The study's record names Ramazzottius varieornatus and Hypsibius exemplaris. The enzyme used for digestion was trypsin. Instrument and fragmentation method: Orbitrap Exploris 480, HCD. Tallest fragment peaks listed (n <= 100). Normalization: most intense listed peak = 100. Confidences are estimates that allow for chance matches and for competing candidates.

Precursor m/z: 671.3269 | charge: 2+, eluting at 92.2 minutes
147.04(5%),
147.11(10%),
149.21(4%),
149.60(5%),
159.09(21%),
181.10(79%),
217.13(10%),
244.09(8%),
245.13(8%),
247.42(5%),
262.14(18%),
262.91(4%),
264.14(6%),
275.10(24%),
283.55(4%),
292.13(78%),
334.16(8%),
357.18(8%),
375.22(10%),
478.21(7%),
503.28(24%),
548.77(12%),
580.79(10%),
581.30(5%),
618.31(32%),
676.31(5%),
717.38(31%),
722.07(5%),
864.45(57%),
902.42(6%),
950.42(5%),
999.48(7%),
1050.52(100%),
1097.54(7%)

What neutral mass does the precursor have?
Multiplying (m/z − 1.00728) by 2 gives a neutral mass of 1340.639 Da.

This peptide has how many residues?
11 residues long.

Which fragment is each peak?
147.11,y1
159.09,immonium W
244.09,internal DGA
262.14,y2
264.14,a2
275.10,b2-NH3
292.13,b2
334.16,internal WF
357.18,internal DGAI
375.22,y3
478.21,b3
503.28,y5
580.79,y10-H2O++
618.31,y6
717.38,y7
864.45,y8
1050.52,y9

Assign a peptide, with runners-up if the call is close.
YQWFVDGAIDK
P(correct): 0.99

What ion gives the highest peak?
The annotation at m/z 1050.52 is y9, which stands for the last 9 residues (WFVDGAIDK), charge 1+.

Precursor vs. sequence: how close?
Calculation gives m/z 671.3273, hence an error of -0.6 ppm.

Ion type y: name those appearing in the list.
y1, y2, y3, y5, y6, y7, y8 and y9.